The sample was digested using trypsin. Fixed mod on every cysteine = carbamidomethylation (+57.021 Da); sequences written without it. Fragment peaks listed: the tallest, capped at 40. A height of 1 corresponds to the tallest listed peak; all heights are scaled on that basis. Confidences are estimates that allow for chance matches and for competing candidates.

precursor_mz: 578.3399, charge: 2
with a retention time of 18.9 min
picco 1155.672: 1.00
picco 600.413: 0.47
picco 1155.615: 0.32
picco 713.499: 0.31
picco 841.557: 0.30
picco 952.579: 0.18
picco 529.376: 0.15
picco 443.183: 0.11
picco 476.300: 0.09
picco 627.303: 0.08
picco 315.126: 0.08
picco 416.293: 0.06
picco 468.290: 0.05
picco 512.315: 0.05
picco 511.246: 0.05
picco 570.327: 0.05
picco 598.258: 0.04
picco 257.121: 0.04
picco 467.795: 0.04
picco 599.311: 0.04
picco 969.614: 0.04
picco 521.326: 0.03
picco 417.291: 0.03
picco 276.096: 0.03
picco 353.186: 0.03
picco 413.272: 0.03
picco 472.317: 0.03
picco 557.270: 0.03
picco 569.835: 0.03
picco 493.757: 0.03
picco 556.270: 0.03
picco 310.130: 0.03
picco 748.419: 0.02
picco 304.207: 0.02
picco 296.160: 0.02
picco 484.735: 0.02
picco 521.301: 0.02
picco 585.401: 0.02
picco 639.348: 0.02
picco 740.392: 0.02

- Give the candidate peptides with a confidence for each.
  1. DAQQLAIIRK, confident, 99%

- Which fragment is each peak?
  257.121 is int. QQ | 315.126 is b3+ | 416.293 is y3+ | 443.183 is b4+ | 512.315 is y9-NH3++ | 529.376 is y4+ | 556.270 is b5+ | 569.835 is precursor-NH3++ | 599.311 is a6+ | 600.413 is y5+ | 627.303 is b6+ | 713.499 is y6+ | 740.392 is b7+ | 841.557 is y7+ | 952.579 is y8-NH3+ | 969.614 is y8+ | 1155.672 is precursor+

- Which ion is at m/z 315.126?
  m/z 315.126 represents b3+, namely the first 3 residues (DAQ), charge 1+.

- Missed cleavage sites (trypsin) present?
  The sequence shows 1: after R9.

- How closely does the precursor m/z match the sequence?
  Calculated m/z: 578.3459; error: -10.3 ppm.